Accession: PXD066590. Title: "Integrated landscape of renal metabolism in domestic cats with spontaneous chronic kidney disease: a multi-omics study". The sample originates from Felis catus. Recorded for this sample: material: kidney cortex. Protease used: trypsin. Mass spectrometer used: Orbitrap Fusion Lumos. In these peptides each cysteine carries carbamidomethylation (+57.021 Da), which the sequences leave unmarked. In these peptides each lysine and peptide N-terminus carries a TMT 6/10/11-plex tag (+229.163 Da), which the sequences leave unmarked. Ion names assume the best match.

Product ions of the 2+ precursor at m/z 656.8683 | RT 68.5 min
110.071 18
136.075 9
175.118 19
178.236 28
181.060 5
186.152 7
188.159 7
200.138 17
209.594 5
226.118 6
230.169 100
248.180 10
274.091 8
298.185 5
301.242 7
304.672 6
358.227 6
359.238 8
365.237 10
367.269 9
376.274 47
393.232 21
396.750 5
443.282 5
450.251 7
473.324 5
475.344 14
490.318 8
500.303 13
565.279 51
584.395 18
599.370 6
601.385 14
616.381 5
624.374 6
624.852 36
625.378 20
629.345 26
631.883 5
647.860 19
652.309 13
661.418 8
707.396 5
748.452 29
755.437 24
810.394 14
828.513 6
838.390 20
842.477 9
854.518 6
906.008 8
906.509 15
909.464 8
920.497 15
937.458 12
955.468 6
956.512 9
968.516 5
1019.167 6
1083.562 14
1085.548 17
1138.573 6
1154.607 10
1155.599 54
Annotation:
136.075	Y immonium
230.169	intact tag
365.237	a1
376.274	y1
393.232	b1
450.251	b2
475.344	y2
565.279	b3
647.860	parent-H2O^2
652.309	b4
661.418	y3
748.452	y4
810.394	a5
838.390	b5
909.464	a6
920.497	y6
937.458	b6
Peptide matches:
1. YGDSWVK, 99%
Mods: only the fixed ones | Calculated monoisotopic mass: 1311.7229 Da | Explained intensity: 42% | From protein: Acetyl-coenzyme A synthetase (ACSS1, A0ABI7VY41) | Location: 460-466 | Species: Felis catus | Residues whose order the peaks leave open: none